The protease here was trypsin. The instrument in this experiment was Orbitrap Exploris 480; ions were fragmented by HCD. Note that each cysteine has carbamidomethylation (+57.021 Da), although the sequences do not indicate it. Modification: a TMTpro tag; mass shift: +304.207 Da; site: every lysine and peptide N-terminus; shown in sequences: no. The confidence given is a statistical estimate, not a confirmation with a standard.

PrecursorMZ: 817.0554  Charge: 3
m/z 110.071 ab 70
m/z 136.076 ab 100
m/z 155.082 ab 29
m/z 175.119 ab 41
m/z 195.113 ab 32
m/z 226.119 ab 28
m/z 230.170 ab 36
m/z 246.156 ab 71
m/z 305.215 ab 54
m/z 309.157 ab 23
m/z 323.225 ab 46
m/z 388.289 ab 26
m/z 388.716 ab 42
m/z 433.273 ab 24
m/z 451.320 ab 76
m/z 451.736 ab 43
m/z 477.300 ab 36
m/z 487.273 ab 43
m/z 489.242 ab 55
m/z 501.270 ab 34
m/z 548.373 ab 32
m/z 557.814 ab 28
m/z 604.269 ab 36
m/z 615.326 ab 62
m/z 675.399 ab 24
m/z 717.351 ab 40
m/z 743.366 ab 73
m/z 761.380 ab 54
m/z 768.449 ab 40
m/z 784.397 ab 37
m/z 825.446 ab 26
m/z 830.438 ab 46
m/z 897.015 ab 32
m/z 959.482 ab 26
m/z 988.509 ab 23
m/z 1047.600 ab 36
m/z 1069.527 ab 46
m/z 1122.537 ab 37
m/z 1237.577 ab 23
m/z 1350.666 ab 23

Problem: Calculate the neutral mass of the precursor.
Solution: The calculation (m/z − 1.00728) × 3 returns 2448.144 Da.

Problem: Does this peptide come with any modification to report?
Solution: Yes, it has phosphorylation on S6.

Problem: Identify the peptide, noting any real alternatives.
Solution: RAEDGS[Phospho]VIDYELIDQDAR
Assignment confidence: 0.99
Close rivals: none found

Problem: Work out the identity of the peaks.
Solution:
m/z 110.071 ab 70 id ?
m/z 136.076 ab 100 id Imm-Y
m/z 155.082 ab 29 id ?
m/z 175.119 ab 41 id y1
m/z 195.113 ab 32 id ?
m/z 226.119 ab 28 id ?
m/z 230.170 ab 36 id ?
m/z 246.156 ab 71 id y2
m/z 305.215 ab 54 id cleaved tag
m/z 309.157 ab 23 id ?
m/z 323.225 ab 46 id ?
m/z 388.289 ab 26 id ?
m/z 388.716 ab 42 id b4++
m/z 433.273 ab 24 id ?
m/z 451.320 ab 76 id ?
m/z 451.736 ab 43 id b6-H3PO4++
m/z 477.300 ab 36 id ?
m/z 487.273 ab 43 id ?
m/z 489.242 ab 55 id y4
m/z 501.270 ab 34 id b7-H3PO4++
m/z 548.373 ab 32 id ?
m/z 557.814 ab 28 id b8-H3PO4++
m/z 604.269 ab 36 id y5
m/z 615.326 ab 62 id b9-H3PO4++
m/z 675.399 ab 24 id ?
m/z 717.351 ab 40 id y6
m/z 743.366 ab 73 id ?
m/z 761.380 ab 54 id b11-H3PO4++
m/z 768.449 ab 40 id ?
m/z 784.397 ab 37 id parent-H3PO4+++
m/z 825.446 ab 26 id ?
m/z 830.438 ab 46 id y7
m/z 897.015 ab 32 id ?
m/z 959.482 ab 26 id y8
m/z 988.509 ab 23 id ?
m/z 1047.600 ab 36 id ?
m/z 1069.527 ab 46 id ?
m/z 1122.537 ab 37 id y9
m/z 1237.577 ab 23 id y10
m/z 1350.666 ab 23 id y11

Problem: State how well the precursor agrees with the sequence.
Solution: The mass error is -2.1 ppm, as the calculated m/z is 817.0571.